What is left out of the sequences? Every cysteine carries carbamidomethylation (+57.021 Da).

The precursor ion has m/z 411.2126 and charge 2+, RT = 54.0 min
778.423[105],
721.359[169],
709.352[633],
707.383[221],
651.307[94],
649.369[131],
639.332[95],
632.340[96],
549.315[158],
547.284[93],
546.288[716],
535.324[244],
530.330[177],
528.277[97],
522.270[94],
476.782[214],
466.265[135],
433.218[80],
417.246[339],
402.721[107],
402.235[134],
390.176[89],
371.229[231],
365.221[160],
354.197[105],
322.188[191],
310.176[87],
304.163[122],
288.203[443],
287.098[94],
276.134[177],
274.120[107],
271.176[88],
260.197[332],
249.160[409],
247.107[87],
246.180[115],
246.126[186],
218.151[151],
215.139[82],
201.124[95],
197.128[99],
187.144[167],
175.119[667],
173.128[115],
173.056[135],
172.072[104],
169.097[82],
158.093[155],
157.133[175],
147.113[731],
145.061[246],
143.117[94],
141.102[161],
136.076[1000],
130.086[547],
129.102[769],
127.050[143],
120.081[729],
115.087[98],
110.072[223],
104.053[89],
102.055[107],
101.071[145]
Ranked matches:
* DGNFQLK	high, 98%
Elemental formula: C36H56N10O12 | Precursor mass error: +3.3 ppm | Bonds covered: 4 of 6 | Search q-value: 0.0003 | Source protein: Uncharacterized protein (DPMN_130190, A0A9D4H4Q6) | Residues: 343-349 | Observed mass: 820.411 Da | Order not shown by the fragments: D1-G2, F4-Q5
Ion assignments: 101.071: Q immonium, 120.081: F immonium, 129.102: y1-18, 130.086: y1-17, 145.061: a2, 147.113: y1, 173.056: b2, 260.197: y2, 287.098: b3, 371.229: y3-17, 390.176: int(NFQ), 535.324: y4, 632.340: y5-17, 649.369: y5

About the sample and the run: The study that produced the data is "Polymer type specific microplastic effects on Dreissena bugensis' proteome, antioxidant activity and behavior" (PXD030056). Species sampled: Dreissena rostriformis bugensis. Sample conditions: material: digestive gland. The sample was digested using trypsin. Analysis was carried out on Q Exactive HF-X.